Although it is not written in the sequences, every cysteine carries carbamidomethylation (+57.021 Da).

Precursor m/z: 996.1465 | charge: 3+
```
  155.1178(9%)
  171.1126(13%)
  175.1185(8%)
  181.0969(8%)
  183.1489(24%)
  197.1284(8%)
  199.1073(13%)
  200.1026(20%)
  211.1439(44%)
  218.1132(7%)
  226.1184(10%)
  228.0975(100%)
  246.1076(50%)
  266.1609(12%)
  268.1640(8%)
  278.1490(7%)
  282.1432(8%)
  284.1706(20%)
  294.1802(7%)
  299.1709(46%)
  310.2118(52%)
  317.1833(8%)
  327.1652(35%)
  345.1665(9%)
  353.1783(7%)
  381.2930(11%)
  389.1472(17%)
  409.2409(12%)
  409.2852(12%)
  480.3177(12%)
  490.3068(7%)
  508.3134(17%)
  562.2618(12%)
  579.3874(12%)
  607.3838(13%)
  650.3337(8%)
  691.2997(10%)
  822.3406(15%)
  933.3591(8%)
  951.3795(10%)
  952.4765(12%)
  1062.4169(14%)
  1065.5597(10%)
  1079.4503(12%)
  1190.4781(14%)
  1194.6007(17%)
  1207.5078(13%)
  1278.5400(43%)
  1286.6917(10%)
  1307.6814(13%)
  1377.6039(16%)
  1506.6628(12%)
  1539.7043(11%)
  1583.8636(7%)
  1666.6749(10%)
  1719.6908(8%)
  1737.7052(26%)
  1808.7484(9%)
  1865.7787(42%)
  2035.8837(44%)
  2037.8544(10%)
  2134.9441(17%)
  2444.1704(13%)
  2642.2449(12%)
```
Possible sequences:
- SGTVPTPLVVGLGAACEVAQQEMEYDHK [99%]
Mods: only the fixed ones; Error: -1.2 ppm; Share of listed intensity explained: 79%; Bonds covered: 20 of 27; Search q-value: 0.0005; Precursor neutral mass: 2985.418 Da; Residues whose order the peaks leave open: S1-T3, P5-T6, P7-V9, G11-L12, H27-K28
Ions assigned: internal-GL = 171.1126, internal-PT-H2O = 181.0969, internal-PL-CO = 183.1489, internal-VP = 197.1284, internal-PT = 199.1073, y3(2+) = 200.1026, internal-PL = 211.1439, a3 = 218.1132, b3-H2O = 228.0975, b3 = 246.1076, y2-H2O = 266.1609, y2 = 284.1706, internal-VAQ = 299.1709, internal-PLV = 310.2118, b4-H2O = 327.1652, internal-CEV = 389.1472, internal-PTPL = 409.2409, internal-PTPLV = 508.3134, y4 = 562.2618, internal-PLVVGL = 579.3874, y5 = 691.2997, y6 = 822.3406, y7-H2O = 933.3591, y7 = 951.3795, y8-NH3 = 1062.4169, y8 = 1079.4503, y9-NH3 = 1190.4781, y9 = 1207.5078, y10 = 1278.5400, y11 = 1377.6039, y12 = 1506.6628, y13 = 1666.6749, y14-H2O = 1719.6908, y14 = 1737.7052, y15 = 1808.7484, y16 = 1865.7787, y18 = 2035.8837, y19 = 2134.9441, y22 = 2444.1704, y24 = 2642.2449

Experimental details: Material from Cricetulus griseus was analysed. Recorded for this sample: strain: CHO cells; material: cells; extract: membrane fraction. The protease used was trypsin. Acquisition was done on Q Exactive HF. The peak lists were processed by MaxQuant, which moves fragments of known charge to their 1+ m/z.